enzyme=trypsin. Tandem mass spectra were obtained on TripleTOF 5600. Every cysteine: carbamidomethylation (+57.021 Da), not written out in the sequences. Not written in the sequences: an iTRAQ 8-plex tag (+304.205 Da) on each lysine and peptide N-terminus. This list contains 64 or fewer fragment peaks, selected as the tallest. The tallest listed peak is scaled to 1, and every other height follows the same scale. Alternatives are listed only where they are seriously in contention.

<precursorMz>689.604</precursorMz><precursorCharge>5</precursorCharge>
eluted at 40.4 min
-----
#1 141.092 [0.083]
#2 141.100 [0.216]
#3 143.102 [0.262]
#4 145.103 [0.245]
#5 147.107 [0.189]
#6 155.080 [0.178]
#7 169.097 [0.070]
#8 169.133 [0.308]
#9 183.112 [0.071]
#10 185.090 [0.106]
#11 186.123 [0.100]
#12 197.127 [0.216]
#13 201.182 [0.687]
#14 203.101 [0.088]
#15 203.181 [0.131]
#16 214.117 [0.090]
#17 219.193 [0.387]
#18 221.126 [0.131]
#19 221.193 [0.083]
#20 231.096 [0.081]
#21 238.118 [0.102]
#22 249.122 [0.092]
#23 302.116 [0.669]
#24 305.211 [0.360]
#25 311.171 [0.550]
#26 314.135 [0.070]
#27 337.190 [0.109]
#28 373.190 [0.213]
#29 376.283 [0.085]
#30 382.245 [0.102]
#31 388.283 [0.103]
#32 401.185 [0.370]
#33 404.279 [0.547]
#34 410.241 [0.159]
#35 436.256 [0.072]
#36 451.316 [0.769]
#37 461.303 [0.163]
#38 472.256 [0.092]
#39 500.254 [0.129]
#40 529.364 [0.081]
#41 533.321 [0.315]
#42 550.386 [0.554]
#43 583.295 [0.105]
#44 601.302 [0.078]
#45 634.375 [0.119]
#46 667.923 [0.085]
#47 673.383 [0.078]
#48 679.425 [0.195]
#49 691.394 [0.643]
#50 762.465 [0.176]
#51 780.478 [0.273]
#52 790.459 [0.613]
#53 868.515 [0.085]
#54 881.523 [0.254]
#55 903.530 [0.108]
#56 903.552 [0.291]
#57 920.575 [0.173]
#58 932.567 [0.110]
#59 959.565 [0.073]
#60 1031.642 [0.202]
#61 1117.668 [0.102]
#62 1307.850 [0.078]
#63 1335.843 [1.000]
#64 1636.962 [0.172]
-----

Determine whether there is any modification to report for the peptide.
Yes, namely oxidation on M10.

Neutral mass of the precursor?
Take the m/z, subtract 1.00728, multiply what remains by 5, and you get 3442.984 Da.

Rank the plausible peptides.
VETGVLKPGM(+15.99)VVTFAPVNVTTEVK
Posterior probability: 95%

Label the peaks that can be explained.
y1+ +K = 451.316, y2+ +V = 550.386, y3+ +E = 679.425, y4+ +T = 780.478, y5+ +T = 881.523, b1+ +V = 404.279, b2+ +E = 533.321, b3+ +T = 634.375, b4+ +G = 691.394, b5+ +V = 790.459, b6+ +L = 903.552, b7+ +K = 1335.843, b10+ +PGM(+15.99) = 1636.962, b11++ +V = 868.515, y4-H2O+ = 762.465, b4-H2O+ = 673.383, b13-H2O++ = 959.565, a1+ = 376.283, a7+ = 1307.850, int PG = 155.080, int AP = 169.097, int PV-CO = 169.133, int TT-H2O = 185.090, int VN-CO = 186.123, int PV = 197.127, int TT = 203.101, int VN = 214.117, int ET = 231.096, int TF = 249.122, int PGM(+15.99) = 302.116, int PVN = 311.171, int PGM(+15.99)V = 401.185, int PVNV = 410.241, int PGM(+15.99)VV = 500.254, int PGM(+15.99)VVT = 601.302, intact tag = 305.211

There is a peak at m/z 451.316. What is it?
For m/z 451.316, the assignment is y1+: the last residue (K), charge 1+.

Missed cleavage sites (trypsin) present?
Count: 0.

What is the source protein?
Elongation factor 1-alpha 1 (Eef1a1, P10126), residues 267 to 290.

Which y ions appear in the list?
y1, y2, y3, y4 and y5.